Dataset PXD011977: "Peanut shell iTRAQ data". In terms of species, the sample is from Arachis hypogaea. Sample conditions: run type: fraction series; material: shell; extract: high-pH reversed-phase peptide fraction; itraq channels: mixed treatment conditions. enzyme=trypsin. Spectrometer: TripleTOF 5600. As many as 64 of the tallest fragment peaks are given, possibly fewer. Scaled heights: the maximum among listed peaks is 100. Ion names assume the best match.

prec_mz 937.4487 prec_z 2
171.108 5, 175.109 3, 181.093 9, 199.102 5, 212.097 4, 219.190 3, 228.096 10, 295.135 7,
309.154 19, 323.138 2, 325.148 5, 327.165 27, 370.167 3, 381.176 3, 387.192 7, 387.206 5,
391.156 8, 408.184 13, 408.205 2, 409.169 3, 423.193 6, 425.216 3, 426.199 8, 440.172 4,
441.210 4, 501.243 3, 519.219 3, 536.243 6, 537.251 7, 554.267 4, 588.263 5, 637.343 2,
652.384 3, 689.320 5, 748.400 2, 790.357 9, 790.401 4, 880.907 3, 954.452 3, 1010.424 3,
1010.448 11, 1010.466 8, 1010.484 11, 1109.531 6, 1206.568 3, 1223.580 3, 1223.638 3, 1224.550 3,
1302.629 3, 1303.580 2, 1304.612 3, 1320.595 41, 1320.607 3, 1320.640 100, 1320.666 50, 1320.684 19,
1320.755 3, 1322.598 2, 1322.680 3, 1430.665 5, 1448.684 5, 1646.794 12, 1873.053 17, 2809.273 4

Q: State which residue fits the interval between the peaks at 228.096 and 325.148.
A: Delta = 97.052; match: proline (P) (residue mass 97.053).

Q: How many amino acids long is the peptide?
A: A total of 17 residues.

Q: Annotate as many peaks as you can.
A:
mz,ion
387.19,y_3 +PDR
501.24,y_4 +N
588.26,y_5 +S
689.32,y_6 +T
790.36,y_7 +T
1010.45,y_9 +GY
1109.53,y_10 +V
1223.58,y_11 +N
1320.61,y_12 +P
1448.68,y_13 +Q
1646.79,y_15 +PT
880.91,y_16^2+ +N
228.10,b_2 +(ac)-AN
325.15,b_3 +P
426.20,b_4 +T
554.27,b_5 +Q
370.17,y_3-17
1302.63,y_12-18
1303.58,y_12-17
1430.67,y_13-18
408.18,b_4-18
409.17,b_4-17
536.24,b_5-18
309.15,int(PTQ-18)
327.17,int(PTQ)
441.21,int(NPTQ)

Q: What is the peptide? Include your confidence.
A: (ac)-ANPTQPNVGYTTSNPDR
Estimated probability: 0.99

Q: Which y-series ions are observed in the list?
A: y3, y4, y5, y6, y7, y9, y10, y11, y12, y13, y15 and y16.

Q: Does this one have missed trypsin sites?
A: No.

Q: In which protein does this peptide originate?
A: Protein transport protein SEC23 (Ahy_A06g027202, A0A445CMW6), residues 2 to 18.

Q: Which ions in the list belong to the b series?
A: b2, b3, b4 and b5.